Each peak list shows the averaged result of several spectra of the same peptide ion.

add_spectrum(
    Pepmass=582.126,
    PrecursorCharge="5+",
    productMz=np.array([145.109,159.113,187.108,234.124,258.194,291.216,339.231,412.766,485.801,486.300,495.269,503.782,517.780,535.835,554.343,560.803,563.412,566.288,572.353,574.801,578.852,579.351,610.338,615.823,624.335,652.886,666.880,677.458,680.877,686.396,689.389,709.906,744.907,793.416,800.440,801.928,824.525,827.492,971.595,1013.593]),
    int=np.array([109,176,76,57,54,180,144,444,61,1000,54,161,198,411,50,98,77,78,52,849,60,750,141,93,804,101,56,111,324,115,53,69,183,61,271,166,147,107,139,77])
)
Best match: (itraq4)-LNSLNNPHNVLQNFSVFFNK(itraq4)K(itraq4) (0.99)
Elemental formula: C125[13C]9H208N35[15N]3O34
Calculated mass: 2905.5928 Da
Share of listed intensity explained: 89%
Bonds covered: 17 of 20
From protein: Merozoite surface protein 1 (MSP1, Q8I0U8)
Residues: 1096-1116
Residues the ladder does not order: N2-L4, P7-H8
Fragment matches: intact tag at 145.109; internal-SV-28 at 159.113; internal-SV at 187.108; b1 at 258.194; y1 at 291.216; y3(2+) at 339.231; y4(2+) at 412.766; y5(2+) at 486.300; b8(2+) at 517.780; y6(2+) at 535.835; b4-18 at 554.343; y2 at 563.412; b9-17(2+) at 566.288; b4 at 572.353; b9(2+) at 574.801; y7(2+) at 579.351; b10-17(2+) at 615.823; b10(2+) at 624.335; y8(2+) at 652.886; y3 at 677.458; b11(2+) at 680.877; b5 at 686.396; y9(2+) at 709.906; b12(2+) at 744.907; b13-17(2+) at 793.416; b6 at 800.440; b13(2+) at 801.928; y4 at 824.525; y5 at 971.595

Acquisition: The sample was sourced from Plasmodium falciparum. Acquired with HCD fragmentation.